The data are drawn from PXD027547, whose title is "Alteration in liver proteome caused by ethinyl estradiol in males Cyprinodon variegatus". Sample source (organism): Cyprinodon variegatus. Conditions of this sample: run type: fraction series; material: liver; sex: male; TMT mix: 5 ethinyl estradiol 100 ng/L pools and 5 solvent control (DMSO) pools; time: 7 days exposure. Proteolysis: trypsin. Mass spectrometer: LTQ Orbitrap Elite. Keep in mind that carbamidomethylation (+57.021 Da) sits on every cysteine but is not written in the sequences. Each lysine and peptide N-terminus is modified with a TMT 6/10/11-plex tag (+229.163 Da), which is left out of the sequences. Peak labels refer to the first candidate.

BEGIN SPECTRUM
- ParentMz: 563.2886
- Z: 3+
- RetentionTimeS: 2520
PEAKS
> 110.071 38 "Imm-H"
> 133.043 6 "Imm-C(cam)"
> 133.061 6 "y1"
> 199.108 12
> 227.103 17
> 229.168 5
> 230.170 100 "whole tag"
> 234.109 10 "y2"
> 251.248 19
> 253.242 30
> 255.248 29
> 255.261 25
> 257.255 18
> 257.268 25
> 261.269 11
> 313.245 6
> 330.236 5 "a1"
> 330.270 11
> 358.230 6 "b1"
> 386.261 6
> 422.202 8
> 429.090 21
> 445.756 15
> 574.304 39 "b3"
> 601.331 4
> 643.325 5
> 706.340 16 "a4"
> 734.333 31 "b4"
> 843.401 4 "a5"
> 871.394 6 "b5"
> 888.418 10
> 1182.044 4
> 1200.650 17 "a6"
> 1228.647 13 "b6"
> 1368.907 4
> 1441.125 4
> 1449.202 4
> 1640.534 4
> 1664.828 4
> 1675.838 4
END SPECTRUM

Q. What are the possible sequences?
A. QTDCHKPETN
How sure: 0.99

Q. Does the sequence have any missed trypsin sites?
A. No, none.